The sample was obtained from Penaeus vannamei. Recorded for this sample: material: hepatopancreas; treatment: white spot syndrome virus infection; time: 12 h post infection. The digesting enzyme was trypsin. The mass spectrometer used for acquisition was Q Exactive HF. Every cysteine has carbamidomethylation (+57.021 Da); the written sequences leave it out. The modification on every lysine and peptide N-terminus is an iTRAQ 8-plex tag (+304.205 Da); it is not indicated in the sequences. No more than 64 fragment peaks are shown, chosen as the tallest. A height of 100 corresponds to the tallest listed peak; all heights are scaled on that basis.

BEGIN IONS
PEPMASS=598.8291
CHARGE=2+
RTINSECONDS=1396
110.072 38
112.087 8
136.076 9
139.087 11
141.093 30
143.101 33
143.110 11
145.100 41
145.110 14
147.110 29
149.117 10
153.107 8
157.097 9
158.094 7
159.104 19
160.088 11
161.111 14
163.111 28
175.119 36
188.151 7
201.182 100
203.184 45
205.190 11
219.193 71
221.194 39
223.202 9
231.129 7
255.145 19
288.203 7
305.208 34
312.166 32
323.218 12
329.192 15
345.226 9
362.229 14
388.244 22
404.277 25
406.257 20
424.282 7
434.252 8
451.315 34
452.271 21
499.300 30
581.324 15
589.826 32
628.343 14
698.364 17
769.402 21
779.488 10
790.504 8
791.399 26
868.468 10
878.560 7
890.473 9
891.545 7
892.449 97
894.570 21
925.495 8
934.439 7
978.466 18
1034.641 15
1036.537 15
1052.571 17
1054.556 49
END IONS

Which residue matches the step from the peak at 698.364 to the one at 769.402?
The gap comes to 71.038. The residue that fits is alanine (A), residue mass 71.037.

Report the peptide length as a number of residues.
The peptide is 8 residues long.

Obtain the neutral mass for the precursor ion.
Multiplying (m/z − 1.00728) by 2 gives a neutral mass of 1195.644 Da.

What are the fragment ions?
175.119 = y1, 589.826 = precursor-H2O++, 312.166 = y3-NH3, 499.300 = y5, 791.399 = y7, 769.402 = b4, 406.257 = b1, 255.145 = y2-NH3, 698.364 = b3, 329.192 = y3, 628.343 = y6, 868.468 = b5, 136.076 = imm Y, 925.495 = b6, 112.087 = imm R-NH3, 158.094 = y1-NH3

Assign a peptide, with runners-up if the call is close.
TYEAVGPR (high)

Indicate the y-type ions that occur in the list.
y1, y3, y5, y6 and y7.